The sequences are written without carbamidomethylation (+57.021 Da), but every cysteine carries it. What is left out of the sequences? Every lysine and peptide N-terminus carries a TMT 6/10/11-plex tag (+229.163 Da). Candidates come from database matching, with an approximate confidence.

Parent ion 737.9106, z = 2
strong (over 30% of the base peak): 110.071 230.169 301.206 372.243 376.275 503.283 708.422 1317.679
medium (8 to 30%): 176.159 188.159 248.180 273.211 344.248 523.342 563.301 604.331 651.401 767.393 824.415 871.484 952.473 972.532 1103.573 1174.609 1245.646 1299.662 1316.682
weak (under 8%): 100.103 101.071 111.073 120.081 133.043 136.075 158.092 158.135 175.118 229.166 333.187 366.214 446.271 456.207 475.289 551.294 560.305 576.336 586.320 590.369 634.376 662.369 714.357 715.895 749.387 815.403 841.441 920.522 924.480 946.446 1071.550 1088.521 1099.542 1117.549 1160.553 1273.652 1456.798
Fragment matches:
| m/z | ion |
|---|---|
| 376.275 | y1 |
| 523.342 | y2 |
| 651.401 | y3 |
| 708.422 | y4 |
| 871.484 | y5 |
| 972.532 | y6 |
| 1103.573 | y7 |
| 1174.609 | y8 |
| 301.206 | b1 |
| 372.243 | b2 |
| 503.283 | b3 |
| 604.331 | b4 |
| 767.393 | b5 |
| 824.415 | b6 |
| 952.473 | b7 |
| 1099.542 | b8 |
| 634.376 | y3-NH3 |
| 586.320 | b4-H2O |
| 749.387 | b5-H2O |
| 273.211 | a1 |
| 344.248 | a2 |
| 475.289 | a3 |
| 576.336 | a4 |
| 924.480 | a7 |
| 1071.550 | a8 |
| 101.071 | immonium Q |
| 120.081 | immonium F |
| 136.075 | immonium Y |
| 230.169 | whole tag |
First choice: AAMTYGQFK
Conf.: 99%
PTMs: only the fixed ones; Calculated monoisotopic mass: 1473.8056 Da; Precursor error: +0.7 ppm; Intensity explained: 63%; Bonds covered: 8 of 8; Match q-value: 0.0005; Organism: Nematostella vectensis; Order not fixed by the main ion series: none

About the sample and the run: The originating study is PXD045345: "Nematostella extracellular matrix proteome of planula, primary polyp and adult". Organism(s): Nematostella vectensis. Recorded for this sample: material: decellularized mesoglea (extracellular matrix). Cleaved with trypsin. Data acquired on Q Exactive.